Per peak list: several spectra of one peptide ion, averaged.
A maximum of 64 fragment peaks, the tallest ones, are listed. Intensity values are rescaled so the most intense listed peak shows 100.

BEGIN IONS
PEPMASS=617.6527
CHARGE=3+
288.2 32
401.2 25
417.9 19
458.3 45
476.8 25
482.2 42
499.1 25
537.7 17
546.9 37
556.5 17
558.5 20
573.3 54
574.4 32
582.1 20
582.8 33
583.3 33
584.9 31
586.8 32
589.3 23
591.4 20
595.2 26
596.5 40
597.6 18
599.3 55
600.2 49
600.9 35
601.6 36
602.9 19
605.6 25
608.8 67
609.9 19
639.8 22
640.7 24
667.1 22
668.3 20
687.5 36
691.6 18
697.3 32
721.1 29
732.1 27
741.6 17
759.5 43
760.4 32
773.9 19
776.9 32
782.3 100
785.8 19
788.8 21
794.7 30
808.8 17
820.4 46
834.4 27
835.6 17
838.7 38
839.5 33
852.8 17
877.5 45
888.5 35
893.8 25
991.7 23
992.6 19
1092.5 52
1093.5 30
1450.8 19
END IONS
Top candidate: NPPPPLAFEEWDGLLR (confident)
Mods: none | Monoisotopic mass: 1849.9363 Da | Explained intensity: 44% | Source protein: Dimethyladenosine transferase (dim1, Q9USU2) | Position in protein: 207-222 | Taxon: Schizosaccharomyces pombe | Residues whose order the peaks leave open: N1-P2, P3-A7
Identified fragments: 288.2 y2, 401.2 y3, 417.9 b8^2, 458.3 y4, 482.2 b9^2, 537.7 b10-H2O^2, 546.9 b10^2, 573.3 y5, 582.8 y9^2, 599.3 b6-NH3, 639.8 b11^2, 687.5 b7, 697.3 b12^2, 759.5 y6, 782.3 b14^2, 820.4 y14^2, 834.4 b8, 835.6 b8 13C, 838.7 b15^2, 888.5 y7, 1092.5 b10, 1093.5 b10 13C, 1450.8 b13

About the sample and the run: Derived from Schizosaccharomyces pombe. How were the ions fragmented? By CID. MS2 resolution: low (0.5 m/z tolerance).